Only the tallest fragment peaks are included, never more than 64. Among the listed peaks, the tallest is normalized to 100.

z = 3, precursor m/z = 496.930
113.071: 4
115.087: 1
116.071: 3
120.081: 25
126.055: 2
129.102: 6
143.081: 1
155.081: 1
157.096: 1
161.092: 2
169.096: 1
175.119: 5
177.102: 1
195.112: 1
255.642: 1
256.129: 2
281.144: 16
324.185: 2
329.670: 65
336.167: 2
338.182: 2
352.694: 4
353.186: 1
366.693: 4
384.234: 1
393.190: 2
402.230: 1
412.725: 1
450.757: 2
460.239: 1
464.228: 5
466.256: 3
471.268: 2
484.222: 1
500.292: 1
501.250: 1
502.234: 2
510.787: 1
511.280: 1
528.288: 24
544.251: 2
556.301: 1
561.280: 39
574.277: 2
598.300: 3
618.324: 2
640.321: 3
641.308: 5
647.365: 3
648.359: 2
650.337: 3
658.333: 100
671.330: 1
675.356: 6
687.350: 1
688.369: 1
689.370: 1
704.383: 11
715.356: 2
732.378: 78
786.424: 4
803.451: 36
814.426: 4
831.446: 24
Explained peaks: y1 +R = 175.119 | y3 +SM = 393.190 | y4 +A = 464.228 | y5 +P = 561.280 | y5 2+ = 281.144 | y6 +P = 658.333 | y6 2+ = 329.670 | y8 +GV = 814.426 | b4 = 384.234 | b5 +S = 471.268 | b6 +G = 528.288 | b7 +F = 675.356 | b7 2+ = 338.182 | b8 +G = 732.378 | b8 2+ = 366.693 | b9 +V = 831.446 | y5-NH3 = 544.251 | y6-H2O = 640.321 | y6-NH3 = 641.308 | y10-NH3 2+ = 501.250 | b6-H2O 2+ = 255.642 | b8-NH3 = 715.356 | a6 = 500.292 | a7 = 647.365 | a8 = 704.383 | a9 = 803.451 | int GV-CO = 129.102 | int GV = 157.096 | int PA = 169.096 | int PP = 195.112 | int PAS = 256.129 | int PPASM = 484.222 | imm(F) = 120.081
Ranking:
#1 R(+14.02)GGVSGFGVPPASMR, probability 0.99
Modified residues: methylation on R1
Formula: C64H105N21O18S
Calculated monoisotopic mass: 1487.7667 Da
Intensity explained: 89%
Backbone bonds with an ion: 10 of 14
Protein match: Derlin-1 (DERL1, Q9BUN8)
Species: Homo sapiens

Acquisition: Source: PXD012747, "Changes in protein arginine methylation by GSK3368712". The sample was prepared from Homo sapiens. Protease: trypsin. Fragmented by HCD.